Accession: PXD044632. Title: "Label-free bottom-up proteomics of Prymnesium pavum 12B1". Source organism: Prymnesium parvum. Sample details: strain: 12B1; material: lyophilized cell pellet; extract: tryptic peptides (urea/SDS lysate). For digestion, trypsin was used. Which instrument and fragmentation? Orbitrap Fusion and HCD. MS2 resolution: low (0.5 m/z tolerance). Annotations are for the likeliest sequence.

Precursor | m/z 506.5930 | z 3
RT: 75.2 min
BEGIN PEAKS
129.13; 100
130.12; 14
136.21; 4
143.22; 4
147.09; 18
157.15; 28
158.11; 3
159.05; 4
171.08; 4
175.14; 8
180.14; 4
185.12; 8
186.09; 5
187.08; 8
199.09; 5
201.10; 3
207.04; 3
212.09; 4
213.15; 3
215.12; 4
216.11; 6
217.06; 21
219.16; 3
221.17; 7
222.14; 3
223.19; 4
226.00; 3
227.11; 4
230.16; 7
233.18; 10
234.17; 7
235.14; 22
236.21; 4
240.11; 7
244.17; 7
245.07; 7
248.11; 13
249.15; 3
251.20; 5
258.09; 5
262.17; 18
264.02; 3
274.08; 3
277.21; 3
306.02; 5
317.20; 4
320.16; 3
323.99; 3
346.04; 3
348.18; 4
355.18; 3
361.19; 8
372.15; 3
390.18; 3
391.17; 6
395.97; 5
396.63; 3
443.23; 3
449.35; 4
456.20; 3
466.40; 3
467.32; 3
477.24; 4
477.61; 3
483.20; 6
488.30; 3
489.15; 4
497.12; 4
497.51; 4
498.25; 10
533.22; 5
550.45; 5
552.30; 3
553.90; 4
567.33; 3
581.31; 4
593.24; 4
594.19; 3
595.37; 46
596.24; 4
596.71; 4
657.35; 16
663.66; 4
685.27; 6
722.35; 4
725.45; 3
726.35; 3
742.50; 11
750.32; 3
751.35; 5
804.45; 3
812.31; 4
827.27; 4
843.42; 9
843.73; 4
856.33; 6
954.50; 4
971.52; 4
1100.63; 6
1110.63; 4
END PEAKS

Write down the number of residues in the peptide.
A total of 13 residues.

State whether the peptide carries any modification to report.
No reportable modification.

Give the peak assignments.
147.09 [y1 +K] | 248.11 [y2 +T] | 361.19 [y3 +I] | 498.25 [y4 +H] | 595.37 [y5 +P] | 742.50 [y6 +F] | 843.42 [y7 +T] | 971.52 [y8 +Q] | 1100.63 [y9 +E] | 157.15 [b2 +GV] | 230.16 [y2-H2O] | 657.35 [b6-H2O] | 129.13 [a2 or y1-H2O] | 596.24 [y5 M+1]

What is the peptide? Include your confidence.
- GVFNEQTFPHITK | 99%

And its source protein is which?
Serine/threonine protein phosphatase 2A regulatory subunit (AB1Y20_015384, A0AB34K0Q9), residues 134 to 146.

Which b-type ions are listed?
b2.

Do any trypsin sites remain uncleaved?
No.

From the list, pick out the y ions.
y1, y2, y3, y4, y5, y6, y7, y8 and y9.